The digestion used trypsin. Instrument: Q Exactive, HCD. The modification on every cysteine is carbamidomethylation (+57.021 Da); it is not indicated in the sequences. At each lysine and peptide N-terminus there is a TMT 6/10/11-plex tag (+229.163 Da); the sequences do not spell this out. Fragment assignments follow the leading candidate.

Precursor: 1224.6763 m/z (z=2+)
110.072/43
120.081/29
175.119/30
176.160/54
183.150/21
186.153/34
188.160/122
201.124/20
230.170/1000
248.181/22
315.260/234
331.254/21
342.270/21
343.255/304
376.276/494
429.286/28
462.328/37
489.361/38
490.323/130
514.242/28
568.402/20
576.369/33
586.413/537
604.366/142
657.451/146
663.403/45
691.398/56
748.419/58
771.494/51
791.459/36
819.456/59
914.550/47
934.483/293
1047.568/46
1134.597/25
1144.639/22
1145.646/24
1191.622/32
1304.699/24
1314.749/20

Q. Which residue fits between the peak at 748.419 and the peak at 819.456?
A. Measured gap 71.037 versus residue mass 71.037: a match to alanine (A).

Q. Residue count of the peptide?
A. The peptide is 19 residues long.

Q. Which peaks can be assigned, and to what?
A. 120.081 imm. F, 201.124 int. LS, 230.170 tag ion, 315.260 a1, 343.255 b1, 376.276 y1, 462.328 a2, 489.361 y2, 490.323 b2, 568.402 y3-H2O, 576.369 a3, 586.413 y3, 604.366 b3, 657.451 y4, 663.403 a4, 691.398 b4, 748.419 b5, 771.494 y5, 791.459 a6, 819.456 b6, 914.550 y6, 934.483 b7, 1047.568 b8, 1134.597 b9, 1144.639 y8, 1145.646 y8 isotope, 1191.622 b10, 1304.699 b11, 1314.749 y10

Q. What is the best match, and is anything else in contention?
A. IFNSGADLSGITEE[Methyl]NAPLK
Chance of being right: 90%
Could also be: none

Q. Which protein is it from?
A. Alpha-1-antitrypsin 1-5 (Serpina1e, Q00898), residues 329 to 347.

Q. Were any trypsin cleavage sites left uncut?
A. No missed sites.